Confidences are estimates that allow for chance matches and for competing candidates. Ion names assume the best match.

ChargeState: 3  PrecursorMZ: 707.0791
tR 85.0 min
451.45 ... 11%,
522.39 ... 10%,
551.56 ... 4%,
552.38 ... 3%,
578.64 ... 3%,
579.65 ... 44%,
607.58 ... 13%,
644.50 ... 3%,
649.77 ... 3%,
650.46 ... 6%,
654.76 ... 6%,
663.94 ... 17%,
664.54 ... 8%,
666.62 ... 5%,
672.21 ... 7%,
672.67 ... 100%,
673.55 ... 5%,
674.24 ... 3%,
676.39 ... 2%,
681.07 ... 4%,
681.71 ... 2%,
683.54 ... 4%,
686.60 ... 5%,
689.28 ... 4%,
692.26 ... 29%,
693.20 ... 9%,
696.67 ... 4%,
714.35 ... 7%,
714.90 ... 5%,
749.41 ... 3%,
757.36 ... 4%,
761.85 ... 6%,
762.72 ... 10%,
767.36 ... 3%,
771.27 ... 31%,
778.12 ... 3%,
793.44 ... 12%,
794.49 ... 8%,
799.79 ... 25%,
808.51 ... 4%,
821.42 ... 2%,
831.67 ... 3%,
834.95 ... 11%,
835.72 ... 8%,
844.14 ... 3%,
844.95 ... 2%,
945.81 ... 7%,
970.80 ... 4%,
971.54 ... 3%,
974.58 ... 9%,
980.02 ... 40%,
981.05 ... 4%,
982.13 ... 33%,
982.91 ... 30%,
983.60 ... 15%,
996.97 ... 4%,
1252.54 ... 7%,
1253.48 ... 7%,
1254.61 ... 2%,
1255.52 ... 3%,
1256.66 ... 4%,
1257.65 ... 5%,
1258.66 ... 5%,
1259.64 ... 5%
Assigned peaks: 451.45 = y(1) | 522.39 = y(2) | 579.65 = y(3) | 692.26 = y(4) | 793.44 = y(5) | 607.58 = b(8)++ | 771.27 = b(11)++ | 799.79 = b(12)++ | 834.95 = b(13)++ | 693.20 = y(4) iso1
Ranked matches:
1) (+304.21)-REGFFTNGLTLGAK(+304.21): 99%
Modified residues: a TMTpro tag on the N-terminus and a TMTpro tag on K14
Formula: C84[13C]14H157N21[15N]4O26
Mass error: +3.4 ppm
Explained intensity: 30%
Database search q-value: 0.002
Precursor neutral mass: 2118.215 Da
Specificity: one end was not made by the enzyme

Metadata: Biological source: Mus musculus. Experimental condition: material: retina; mixed conditions: nine mouse strains at 4, 12 and 18 months, both sexes, plus pooled carrier channel. The protein sample was treated with trypsin for digestion. Tandem mass spectra were obtained on Orbitrap Eclipse by means of CID fragmentation. Fragment m/z values are accurate only to about 0.5.